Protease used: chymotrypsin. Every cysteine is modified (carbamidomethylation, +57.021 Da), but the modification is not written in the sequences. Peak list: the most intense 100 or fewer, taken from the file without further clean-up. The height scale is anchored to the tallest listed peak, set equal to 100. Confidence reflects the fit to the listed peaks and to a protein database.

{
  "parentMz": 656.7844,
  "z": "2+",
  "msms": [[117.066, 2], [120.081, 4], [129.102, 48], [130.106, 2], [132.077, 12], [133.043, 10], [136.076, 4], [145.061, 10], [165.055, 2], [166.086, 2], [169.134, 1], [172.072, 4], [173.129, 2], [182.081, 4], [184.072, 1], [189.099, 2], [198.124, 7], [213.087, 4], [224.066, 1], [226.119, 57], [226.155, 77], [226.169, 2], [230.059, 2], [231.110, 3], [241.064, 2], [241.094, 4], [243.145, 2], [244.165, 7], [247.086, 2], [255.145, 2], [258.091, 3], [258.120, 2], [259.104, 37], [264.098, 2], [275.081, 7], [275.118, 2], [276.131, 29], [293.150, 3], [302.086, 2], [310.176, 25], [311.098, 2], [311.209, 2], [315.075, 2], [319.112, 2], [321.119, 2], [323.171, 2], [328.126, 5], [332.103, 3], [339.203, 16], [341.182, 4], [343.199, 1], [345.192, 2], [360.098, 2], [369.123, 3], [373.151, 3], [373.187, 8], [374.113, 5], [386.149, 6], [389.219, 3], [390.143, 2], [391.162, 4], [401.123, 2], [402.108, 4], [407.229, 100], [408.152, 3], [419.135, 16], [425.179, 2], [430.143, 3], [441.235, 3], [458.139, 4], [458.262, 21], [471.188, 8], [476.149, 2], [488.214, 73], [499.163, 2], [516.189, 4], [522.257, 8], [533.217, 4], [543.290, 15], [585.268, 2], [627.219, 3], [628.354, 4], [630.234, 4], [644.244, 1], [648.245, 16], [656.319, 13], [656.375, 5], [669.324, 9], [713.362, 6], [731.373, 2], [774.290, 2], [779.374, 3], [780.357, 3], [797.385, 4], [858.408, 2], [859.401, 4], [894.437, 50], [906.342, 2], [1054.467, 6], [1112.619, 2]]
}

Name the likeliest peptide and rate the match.
SGNCPQFDPKY
Match confidence: 99%

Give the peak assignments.
a2 = 117.066 | imm F = 120.081 | imm C(cam) = 133.043 | imm Y = 136.076 | b2 = 145.061 | y1 = 182.081 | a3 = 231.110 | b3-H2O = 241.094 | b3 = 259.104 | y2-NH3 = 293.150 | y2 = 310.176 | int(GNC) = 332.103 | int(DPK) = 341.182 | int(PQF) = 373.187 | int(CPQ) = 386.149 | y3-H2O = 389.219 | int(QFD) = 391.162 | b4-H2O = 401.123 | b4-NH3 = 402.108 | y3 = 407.229 | b4 = 419.135 | int(PQFD) = 488.214 | b5-NH3 = 499.163 | b5 = 516.189 | y4 = 522.257 | int(CPQF) = 533.217 | int(PQFDP) = 585.268 | b6-NH3 = 627.219 | b6 = 644.244 | y5 = 669.324 | int(PQFDPK) = 713.362 | b7-NH3 = 774.290 | y6-H2O = 779.374 | y6-NH3 = 780.357 | y6 = 797.385 | y7 = 894.437 | b8 = 906.342 | y8 = 1054.467

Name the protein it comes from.
Acetyl-CoA hydrolase (CELE_ZK1320.9, Q09657), residues 94 to 104.

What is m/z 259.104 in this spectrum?
The m/z 259.104 peak is b3, meaning the first 3 residues (SGN), charge 1+.

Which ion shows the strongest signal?
Ion y3 is the peak at m/z 407.229: the last 3 residues (PKY), charge 1+.

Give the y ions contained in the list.
y1, y2, y3, y4, y5, y6, y7 and y8.